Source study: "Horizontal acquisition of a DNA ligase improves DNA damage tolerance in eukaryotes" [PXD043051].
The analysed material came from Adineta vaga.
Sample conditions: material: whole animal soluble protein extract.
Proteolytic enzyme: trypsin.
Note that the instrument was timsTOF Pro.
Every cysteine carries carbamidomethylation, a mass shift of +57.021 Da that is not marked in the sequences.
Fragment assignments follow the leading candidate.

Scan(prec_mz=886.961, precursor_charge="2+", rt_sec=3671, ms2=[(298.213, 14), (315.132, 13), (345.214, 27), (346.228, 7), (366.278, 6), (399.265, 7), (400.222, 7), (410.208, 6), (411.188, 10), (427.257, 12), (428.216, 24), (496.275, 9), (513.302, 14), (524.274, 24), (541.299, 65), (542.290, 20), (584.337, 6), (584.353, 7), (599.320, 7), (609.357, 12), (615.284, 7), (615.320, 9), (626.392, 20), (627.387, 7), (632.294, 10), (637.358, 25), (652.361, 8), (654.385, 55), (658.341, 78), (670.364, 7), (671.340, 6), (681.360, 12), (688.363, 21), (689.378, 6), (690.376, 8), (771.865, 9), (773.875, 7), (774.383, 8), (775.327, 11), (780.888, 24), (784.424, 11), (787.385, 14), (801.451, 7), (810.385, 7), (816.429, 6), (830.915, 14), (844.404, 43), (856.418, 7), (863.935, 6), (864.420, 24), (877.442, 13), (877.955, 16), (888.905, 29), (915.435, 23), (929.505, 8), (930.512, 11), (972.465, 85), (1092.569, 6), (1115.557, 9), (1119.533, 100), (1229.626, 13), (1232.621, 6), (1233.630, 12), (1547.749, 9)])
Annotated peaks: 345.214 y3 | 658.341 y6 | 787.385 y7 | 844.404 y8 | 915.435 y9 | 972.465 y10 | 1119.533 y11 | 1232.621 y12 | 773.875 y15++ | 298.213 b3 | 427.257 b4 | 541.299 b5 | 654.385 b6 | 801.451 b7 | 929.505 b9 | 524.274 b5-NH3 | 637.358 b6-NH3 | 784.424 b7-NH3 | 513.302 a5 | 626.392 a6 | 877.955 prec-H2O++ | 315.132 int AEN | 411.188 int PSEP | 428.216 int LAEN | 774.383 y15++ isotope
Call: ILAENIFGAGEPSEPTK (99%)
Modifications: none
Formula: C79H125N19O27
Matched intensity: 64%
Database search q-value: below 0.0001
Measured neutral mass: 1771.907 Da
Order taken from the database: P12-E14, P15-K17